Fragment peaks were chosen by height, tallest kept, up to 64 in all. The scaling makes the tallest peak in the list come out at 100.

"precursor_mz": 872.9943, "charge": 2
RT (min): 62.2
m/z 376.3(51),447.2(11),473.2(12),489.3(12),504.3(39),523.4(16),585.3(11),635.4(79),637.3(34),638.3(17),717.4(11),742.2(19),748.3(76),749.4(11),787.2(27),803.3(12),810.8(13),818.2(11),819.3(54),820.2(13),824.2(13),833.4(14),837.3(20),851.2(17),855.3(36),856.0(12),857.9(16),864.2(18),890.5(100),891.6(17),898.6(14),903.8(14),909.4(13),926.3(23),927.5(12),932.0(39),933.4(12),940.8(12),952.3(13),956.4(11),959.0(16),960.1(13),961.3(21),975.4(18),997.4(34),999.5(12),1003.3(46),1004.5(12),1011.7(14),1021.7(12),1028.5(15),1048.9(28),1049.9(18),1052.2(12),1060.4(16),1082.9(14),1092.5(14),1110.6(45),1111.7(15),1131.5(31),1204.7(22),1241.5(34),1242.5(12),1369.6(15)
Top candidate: VGQLSEGAIAAIMQK[TMT6plex]
Posterior probability: 0.99
Modifications: a TMT 6/10/11-plex tag on K15; Molecular formula: C73[13C]4H134N19[15N]O23S; Mass error: -0.9 ppm; Bonds covered: 8 of 14; Protein: Replication protein A 70 kDa DNA-binding subunit (RPA1, P27694); Protein's organism: Homo sapiens; Measured neutral mass: 1743.974 Da; Order not shown by the fragments: V1-E6, G7-A8
Fragment ions: y6 (890.5) | y3 (635.4) | y4 (748.3) | y5 (819.3) | y1 (376.3) | y7 (1003.3) | b12 (1110.6) | y2 (504.3) | b9 (855.3) | b13 (1241.5) | b11 (997.4) | y9 (1131.5) | b10 (926.3) | b9-H2O (837.3) | b8 (742.2) | precursor-H2O²⁺ (864.2) | y6 M+1 (891.6) | b14 (1369.6) | b12 M+1 (1111.7) | b12-H2O (1092.5) | b10-NH3 (909.4) | y5 M+1 (820.2) | b13 M+1 (1242.5) | y7 M+1 (1004.5) | y4 M+1 (749.4)

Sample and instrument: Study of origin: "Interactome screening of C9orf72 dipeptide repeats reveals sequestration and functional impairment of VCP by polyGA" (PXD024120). The sample was sourced from Homo sapiens. The enzyme used for digestion was trypsin. Instrument: Orbitrap Fusion Lumos (fragmentation by CID). Fragment m/z values are accurate only to about 0.5.